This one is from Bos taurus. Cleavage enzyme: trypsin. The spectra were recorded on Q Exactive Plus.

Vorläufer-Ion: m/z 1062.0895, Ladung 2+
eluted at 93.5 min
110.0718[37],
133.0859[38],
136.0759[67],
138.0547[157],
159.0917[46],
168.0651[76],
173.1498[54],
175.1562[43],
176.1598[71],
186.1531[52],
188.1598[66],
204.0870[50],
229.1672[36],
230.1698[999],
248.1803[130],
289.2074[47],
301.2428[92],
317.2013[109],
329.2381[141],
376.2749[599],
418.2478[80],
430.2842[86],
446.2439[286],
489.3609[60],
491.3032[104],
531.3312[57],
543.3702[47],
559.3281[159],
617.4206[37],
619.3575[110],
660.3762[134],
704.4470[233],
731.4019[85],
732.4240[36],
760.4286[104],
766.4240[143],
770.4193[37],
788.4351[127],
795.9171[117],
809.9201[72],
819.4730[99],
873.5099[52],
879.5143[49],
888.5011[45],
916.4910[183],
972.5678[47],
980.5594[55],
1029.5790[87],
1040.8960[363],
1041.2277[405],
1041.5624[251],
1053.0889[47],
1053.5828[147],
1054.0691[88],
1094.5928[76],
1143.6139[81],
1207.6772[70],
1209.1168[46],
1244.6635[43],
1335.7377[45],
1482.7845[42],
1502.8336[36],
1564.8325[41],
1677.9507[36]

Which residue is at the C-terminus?
Lysine (K)

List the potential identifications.
[TMT6plex]-SELTQQLNTLFQDK[TMT6plex] (firm, 99%)

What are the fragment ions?
230.1698 → intact tag
289.2074 → a_1
317.2013 → b_1
376.2749 → y_1
418.2478 → a_2
446.2439 → b_2
491.3032 → y_2
531.3312 → a_3
559.3281 → b_3
619.3575 → y_3
660.3762 → b_4
766.4240 → y_4
770.4193 → b_5-H2O
788.4351 → b_5
879.5143 → y_5
888.5011 → a_6
916.4910 → b_6
980.5594 → y_6
1029.5790 → b_7
1053.0889 → prec-H2O++
1053.5828 → prec-NH3++
1094.5928 → y_7
1143.6139 → b_8
1207.6772 → y_8
1244.6635 → b_9
1335.7377 → y_9
1564.8325 → y_11
1677.9507 → y_12

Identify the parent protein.
Apolipoprotein A-IV (APOA4, Q32PJ2), residues 52 to 65.

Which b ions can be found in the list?
b1, b2, b3, b4, b5, b6, b7, b8 and b9.

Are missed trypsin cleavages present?
No site was missed.

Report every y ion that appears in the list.
y1, y2, y3, y4, y5, y6, y7, y8, y9, y11 and y12.